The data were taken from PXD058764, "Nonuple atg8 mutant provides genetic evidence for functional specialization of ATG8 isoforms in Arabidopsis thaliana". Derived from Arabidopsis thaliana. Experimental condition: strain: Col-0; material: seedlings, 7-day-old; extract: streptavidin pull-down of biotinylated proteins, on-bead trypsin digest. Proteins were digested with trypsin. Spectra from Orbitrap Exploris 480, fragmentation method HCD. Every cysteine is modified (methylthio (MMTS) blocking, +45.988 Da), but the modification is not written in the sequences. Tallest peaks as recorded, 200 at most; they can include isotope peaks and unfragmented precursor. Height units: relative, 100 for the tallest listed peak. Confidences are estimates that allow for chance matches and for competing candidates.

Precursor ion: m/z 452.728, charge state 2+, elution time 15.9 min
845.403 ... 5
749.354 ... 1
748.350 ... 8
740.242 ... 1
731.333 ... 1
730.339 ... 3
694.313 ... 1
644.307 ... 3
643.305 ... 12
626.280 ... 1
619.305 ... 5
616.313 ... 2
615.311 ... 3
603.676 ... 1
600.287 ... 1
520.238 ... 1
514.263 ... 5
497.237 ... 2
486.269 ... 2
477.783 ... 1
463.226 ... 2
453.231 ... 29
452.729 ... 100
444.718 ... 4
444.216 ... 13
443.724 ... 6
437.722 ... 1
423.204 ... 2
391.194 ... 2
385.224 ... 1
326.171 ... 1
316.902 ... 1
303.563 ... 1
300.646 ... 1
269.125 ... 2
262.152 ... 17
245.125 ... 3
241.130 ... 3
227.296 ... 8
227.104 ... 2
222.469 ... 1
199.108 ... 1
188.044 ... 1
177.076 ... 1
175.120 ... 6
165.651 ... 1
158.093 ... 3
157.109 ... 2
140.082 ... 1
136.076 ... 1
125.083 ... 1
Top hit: REVEESR
Assignment confidence: almost certain, 99%
Also possible: n/a
Mods: none | Calculated monoisotopic mass: 903.4410 Da | Matched intensity: 86% | Cleavages seen: 6 of 6
Ions assigned: y1-H2O 157.11, y1-NH3 158.09, y1 175.12, y2-NH3 245.13, y2 262.15, b2-NH3 269.13, b3 385.22, y3 391.19, prec-H2O^2+ 443.72, prec-NH3^2+ 444.22, prec-NH3^2+ iso1 444.72, prec^2+ 452.73, prec^2+ iso1 453.23, a4 486.27, b4-NH3 497.24, b4 514.26, y4 520.24, a5 615.31, a5 iso1 616.31, y5 619.31, b5-NH3 626.28, b5 643.31, b5 iso1 644.31, b6 730.34, y6 748.35, y6 iso1 749.35